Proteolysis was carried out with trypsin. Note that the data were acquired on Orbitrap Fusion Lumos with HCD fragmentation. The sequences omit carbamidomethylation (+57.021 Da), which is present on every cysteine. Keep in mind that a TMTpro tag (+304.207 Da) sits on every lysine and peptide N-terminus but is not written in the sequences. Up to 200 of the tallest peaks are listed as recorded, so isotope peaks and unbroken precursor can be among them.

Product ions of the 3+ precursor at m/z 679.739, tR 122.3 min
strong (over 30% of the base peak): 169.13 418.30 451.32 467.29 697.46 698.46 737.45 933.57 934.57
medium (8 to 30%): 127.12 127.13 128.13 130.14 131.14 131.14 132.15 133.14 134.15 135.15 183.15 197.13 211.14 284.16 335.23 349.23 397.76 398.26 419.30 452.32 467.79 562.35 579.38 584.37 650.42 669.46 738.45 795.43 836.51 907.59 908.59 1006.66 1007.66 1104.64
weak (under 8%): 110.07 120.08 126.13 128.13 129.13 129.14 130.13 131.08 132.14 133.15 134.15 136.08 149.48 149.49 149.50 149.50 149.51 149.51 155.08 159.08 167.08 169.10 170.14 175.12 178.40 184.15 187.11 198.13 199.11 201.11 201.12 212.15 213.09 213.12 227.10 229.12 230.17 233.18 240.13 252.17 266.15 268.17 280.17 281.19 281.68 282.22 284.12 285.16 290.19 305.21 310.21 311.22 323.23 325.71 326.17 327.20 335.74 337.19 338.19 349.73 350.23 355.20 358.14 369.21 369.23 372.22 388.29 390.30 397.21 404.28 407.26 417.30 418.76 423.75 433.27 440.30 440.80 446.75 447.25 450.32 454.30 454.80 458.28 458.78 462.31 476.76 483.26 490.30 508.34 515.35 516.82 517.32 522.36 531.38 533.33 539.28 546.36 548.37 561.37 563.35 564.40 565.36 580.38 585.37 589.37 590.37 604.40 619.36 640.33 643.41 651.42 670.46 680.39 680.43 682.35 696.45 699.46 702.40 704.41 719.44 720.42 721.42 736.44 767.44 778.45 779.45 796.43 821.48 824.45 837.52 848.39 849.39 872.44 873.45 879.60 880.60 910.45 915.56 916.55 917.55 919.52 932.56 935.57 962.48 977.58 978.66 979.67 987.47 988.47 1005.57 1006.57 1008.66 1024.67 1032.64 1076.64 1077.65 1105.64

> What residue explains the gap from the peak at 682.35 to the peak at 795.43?
Difference 113.08, in line with leucine or isoleucine (L/I) (residue mass 113.08).

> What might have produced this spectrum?
LPS(ph)IPLVPVSAQK (high)

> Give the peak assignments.
126.13: reporter ion, 127.12: reporter ion, 127.13: reporter ion, 128.13: reporter ion, 128.13: reporter ion, 129.13: reporter ion, 129.14: reporter ion, 130.13: reporter ion, 130.14: reporter ion, 131.08: int(SA-28), 131.14: reporter ion, 131.14: reporter ion, 132.14: reporter ion, 132.15: reporter ion, 133.14: reporter ion, 133.15: reporter ion, 134.15: reporter ion, 134.15: reporter ion, 135.15: reporter ion, 159.08: int(SA), 169.10: int(VS-18), 169.13: int(VP-28), 170.14: int(VP-28) isotope, 183.15: int(IP-28), 184.15: int(IP-28) isotope, 187.11: int(VS), 197.13: int(VP), 198.13: int(VP) isotope, 211.14: int(IP), 212.15: int(IP) isotope, 266.15: int(PVS-18), 281.68: y2-17^2, 284.16: int(PVS), 285.16: int(PVS) isotope, 290.19: y2^2, 305.21: whole tag, 310.21: int(PLV), 311.22: int(PLV) isotope, 325.71: y3^2, 355.20: int(PVSA), 369.23: y4^2, 390.30: a1, 407.26: int(PLVP), 418.30: b1, 418.76: y5^2, 419.30: b1 isotope, 451.32: y1, 452.32: y1 isotope, 458.28: y6-18^2, 458.78: y6-18^2 isotope, 467.29: y6^2, 467.79: y6^2 isotope, 483.26: int(PVSAQ), 515.35: b2, 516.82: y7^2, 517.32: y7^2 isotope, 561.37: y2-18, 562.35: y2-17, 563.35: y2-17 isotope, 579.38: y2, 580.38: y2 isotope, 584.37: b3-98, 585.37: b3-98 isotope, 650.42: y3, 651.42: y3 isotope, 682.35: b3, 697.46: b4-98, 698.46: b4-98 isotope, 699.46: b4-98 2nd isotope, 719.44: y4-18, 720.42: y4-17, 721.42: y4-17 isotope, 737.45: y4, 738.45: y4 isotope, 767.44: a4, 795.43: b4, 796.43: b4 isotope, 836.51: y5, 837.52: y5 isotope, 907.59: b6-98, 908.59: b6-98 isotope, 915.56: y6-18, 916.55: y6-17, 917.55: y6-17 isotope, 933.57: y6, 934.57: y6 isotope, 935.57: y6 2nd isotope, 977.58: a6, 1005.57: b6, 1006.57: b6 isotope, 1006.66: b7-98, 1007.66: b7-98 isotope, 1008.66: b7-98 2nd isotope, 1032.64: y7, 1076.64: a7, 1077.65: a7 isotope, 1104.64: b7, 1105.64: b7 isotope